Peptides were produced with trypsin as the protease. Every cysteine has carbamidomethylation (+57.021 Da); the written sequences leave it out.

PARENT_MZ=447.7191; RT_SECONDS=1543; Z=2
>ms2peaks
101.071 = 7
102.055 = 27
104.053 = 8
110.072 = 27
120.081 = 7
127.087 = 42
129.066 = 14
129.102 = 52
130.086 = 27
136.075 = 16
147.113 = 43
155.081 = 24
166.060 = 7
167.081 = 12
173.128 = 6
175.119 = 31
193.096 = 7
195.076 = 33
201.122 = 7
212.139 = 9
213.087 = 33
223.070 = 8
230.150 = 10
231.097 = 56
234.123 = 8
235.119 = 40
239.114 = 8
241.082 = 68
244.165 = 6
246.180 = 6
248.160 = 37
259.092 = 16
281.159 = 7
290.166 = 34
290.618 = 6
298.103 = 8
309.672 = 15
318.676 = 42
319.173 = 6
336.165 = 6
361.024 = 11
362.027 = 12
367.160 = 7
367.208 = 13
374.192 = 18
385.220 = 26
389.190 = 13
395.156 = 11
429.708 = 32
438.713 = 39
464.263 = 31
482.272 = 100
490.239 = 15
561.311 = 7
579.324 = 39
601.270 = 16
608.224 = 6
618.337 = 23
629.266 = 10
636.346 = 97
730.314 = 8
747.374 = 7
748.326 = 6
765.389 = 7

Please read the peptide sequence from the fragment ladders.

Taking the precursor at m/z 447.7191 with its charge of 2+, we get a neutral mass of 893.424 Da.

Beginning at water plus a proton (19.018), read the y ions from the C-terminus:
y1 147.113: +128.095 = K
y2 248.160: +101.047 = T
y3 385.220: +137.060 = H
y4 482.272: +97.052 = P
y5 579.324: +97.052 = P
y6 636.346: +57.022 = G
y7 765.389: +129.043 = E
Mass difference, last y ion to MH+: 129.04 = E

Starting from a proton (1.007), the b series reads from the N-terminus:
b2 259.092: +258.085 = perhaps E + E
b ion 748.326: +489.234 = a gap of unknown composition
The whole peptide (MH+ - H2O) lies 128.09 above the last b ion, matching K

Matched peptide: EEGPPHTK. Calculated mass: 893.424 Da.

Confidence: 0.99
Fragment ions:
  147.113 y1 +K
  248.160 y2 +T
  385.220 y3 +H
  482.272 y4 +P
  579.324 y5 +P
  290.166 y5²⁺
  636.346 y6 +G
  318.676 y6²⁺
  765.389 y7 +E
  259.092 b2 +EE
  748.326 b7
  129.102 y1-H2O
  130.086 y1-NH3
  230.150 y2-H2O
  367.208 y3-H2O
  464.263 y4-H2O
  561.311 y5-H2O
  281.159 y5-H2O²⁺
  618.337 y6-H2O
  309.672 y6-H2O²⁺
  747.374 y7-H2O
  374.192 y7-H2O²⁺
  241.082 b2-H2O
  298.103 b3-H2O
  395.156 b4-H2O
  629.266 b6-H2O
  730.314 b7-H2O
  102.055 a1
  231.097 a2
  438.713 parent-H2O²⁺
  127.087 internal-GP-CO
  155.081 internal-GP
  235.119 internal-PH
  239.114 internal-HT
  336.165 internal-PHT
  389.190 internal-GPPH
  110.072 immonium H